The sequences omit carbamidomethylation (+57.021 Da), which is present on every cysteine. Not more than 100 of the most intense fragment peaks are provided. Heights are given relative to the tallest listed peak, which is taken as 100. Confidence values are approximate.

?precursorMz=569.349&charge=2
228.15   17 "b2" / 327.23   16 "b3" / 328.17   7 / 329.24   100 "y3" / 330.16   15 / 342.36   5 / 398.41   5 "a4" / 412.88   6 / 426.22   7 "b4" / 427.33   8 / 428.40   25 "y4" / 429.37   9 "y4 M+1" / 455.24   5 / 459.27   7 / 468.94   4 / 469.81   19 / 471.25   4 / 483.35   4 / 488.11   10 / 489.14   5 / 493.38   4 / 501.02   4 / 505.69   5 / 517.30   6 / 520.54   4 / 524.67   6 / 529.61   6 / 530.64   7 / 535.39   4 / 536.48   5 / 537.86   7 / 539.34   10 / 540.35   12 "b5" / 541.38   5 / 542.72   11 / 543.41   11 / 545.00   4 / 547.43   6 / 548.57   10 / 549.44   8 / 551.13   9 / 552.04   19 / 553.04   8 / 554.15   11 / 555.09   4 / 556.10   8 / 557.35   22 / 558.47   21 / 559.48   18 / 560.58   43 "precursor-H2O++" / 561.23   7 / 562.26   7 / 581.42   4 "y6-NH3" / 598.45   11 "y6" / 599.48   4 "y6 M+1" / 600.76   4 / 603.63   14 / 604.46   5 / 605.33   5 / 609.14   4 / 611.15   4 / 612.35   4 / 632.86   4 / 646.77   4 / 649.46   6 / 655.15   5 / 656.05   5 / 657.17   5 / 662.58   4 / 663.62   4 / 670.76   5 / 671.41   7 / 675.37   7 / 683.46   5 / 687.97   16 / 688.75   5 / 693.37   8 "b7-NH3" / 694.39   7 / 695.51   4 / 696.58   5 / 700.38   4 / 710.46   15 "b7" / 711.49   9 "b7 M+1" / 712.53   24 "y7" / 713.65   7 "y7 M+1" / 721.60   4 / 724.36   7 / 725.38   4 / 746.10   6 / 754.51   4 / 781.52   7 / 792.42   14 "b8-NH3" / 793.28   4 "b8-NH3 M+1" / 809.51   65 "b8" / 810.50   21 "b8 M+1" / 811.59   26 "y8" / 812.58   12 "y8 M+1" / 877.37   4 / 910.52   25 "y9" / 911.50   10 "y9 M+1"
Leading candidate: VQVVNGLVPGR
Conf.: near certain
PTMs: none | Bonds covered: 6 of 10 | Precursor neutral mass: 1136.683 Da | Residues whose order the peaks leave open: V1-Q2, G6-L7, P9-R11

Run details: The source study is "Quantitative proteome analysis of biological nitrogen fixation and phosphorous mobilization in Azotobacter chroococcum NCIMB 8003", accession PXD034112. Recorded for this sample: organism: Azotobacter chroococcum; strain: NCIMB 8003; material: cells. Proteins were proteolysed with trypsin. How were the spectra acquired? On Orbitrap Fusion, using CID. Fragment masses are of low resolution, good to about 0.5 m/z.